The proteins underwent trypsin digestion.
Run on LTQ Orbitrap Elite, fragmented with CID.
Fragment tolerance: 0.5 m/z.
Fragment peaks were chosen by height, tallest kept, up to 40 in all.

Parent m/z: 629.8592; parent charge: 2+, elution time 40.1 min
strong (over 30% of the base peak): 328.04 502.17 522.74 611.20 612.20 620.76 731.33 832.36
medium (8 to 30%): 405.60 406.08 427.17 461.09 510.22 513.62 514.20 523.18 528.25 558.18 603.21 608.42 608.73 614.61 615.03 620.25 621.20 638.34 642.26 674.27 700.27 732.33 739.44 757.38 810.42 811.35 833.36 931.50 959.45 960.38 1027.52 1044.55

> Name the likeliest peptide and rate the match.
TILVTGATGNVGR [almost certain]

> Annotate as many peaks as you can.
| m/z | ion |
|---|---|
| 832.36 | y9 |
| 731.33 | y8 |
| 620.76 | parent-H2O 2+ |
| 502.17 | y5 |
| 522.74 | y11 2+ |
| 328.04 | b3 |
| 931.50 | y10 |
| 603.21 | y6 |
| 833.36 | y9 isotope |
| 1044.55 | y11 |
| 528.25 | b5 |
| 427.17 | b4 |
| 757.38 | b8 |
| 674.27 | y7 |
| 732.33 | y8 isotope |
| 1027.52 | b11 |
| 739.44 | b8-H2O |
| 510.22 | b5-H2O |
| 638.34 | b7-H2O |

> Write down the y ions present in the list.
y5, y6, y7, y8, y9, y10 and y11.

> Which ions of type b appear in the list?
b3, b4, b5, b8 and b11.

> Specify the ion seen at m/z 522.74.
The signal at m/z 522.74 is annotated y11 2+: the last 11 residues (LVTGATGNVGR), charge 2+.

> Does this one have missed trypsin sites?
It has none.